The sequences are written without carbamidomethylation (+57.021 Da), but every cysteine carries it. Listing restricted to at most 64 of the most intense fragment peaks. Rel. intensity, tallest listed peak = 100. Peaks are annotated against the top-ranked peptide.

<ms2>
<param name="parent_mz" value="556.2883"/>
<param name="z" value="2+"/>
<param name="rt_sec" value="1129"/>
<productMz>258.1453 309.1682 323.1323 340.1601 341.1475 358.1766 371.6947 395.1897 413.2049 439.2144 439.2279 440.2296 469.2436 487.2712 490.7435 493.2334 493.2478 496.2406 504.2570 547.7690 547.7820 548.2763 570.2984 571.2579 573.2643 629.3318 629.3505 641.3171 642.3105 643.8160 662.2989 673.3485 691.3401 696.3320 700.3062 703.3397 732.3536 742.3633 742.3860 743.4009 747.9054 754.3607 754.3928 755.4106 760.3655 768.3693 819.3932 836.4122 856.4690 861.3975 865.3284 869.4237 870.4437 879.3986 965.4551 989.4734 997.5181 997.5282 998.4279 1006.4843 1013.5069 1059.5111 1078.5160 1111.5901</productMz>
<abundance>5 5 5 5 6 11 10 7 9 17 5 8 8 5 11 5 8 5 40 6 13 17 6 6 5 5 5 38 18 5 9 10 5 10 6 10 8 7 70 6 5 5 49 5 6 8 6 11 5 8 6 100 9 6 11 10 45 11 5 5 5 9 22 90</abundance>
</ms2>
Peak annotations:
439.2144: y3
641.3171: y5
754.3928: y6
869.4237: y7
997.5181: y8
358.1766: b3
673.3485: b6
836.4122: b7
965.4551: b8
258.1453: y2-H2O
490.7435: y8-NH3++
340.1601: b3-H2O
341.1475: b3-NH3
819.3932: b7-NH3
547.7690: precursor-NH3++
Possible sequences:
  NKDITTYEK | 0.99
Mods: none; Calculated mass: 1110.5557 Da; Precursor mass error: +5.7 ppm; Intensity explained: 38%; Cleavages seen: 7 of 8; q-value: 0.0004; Residues the ladder does not order: none

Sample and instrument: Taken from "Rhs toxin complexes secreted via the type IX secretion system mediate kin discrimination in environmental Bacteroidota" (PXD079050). Organism: Chryseobacterium nematophagum. Digested with trypsin. The data come from timsTOF HT.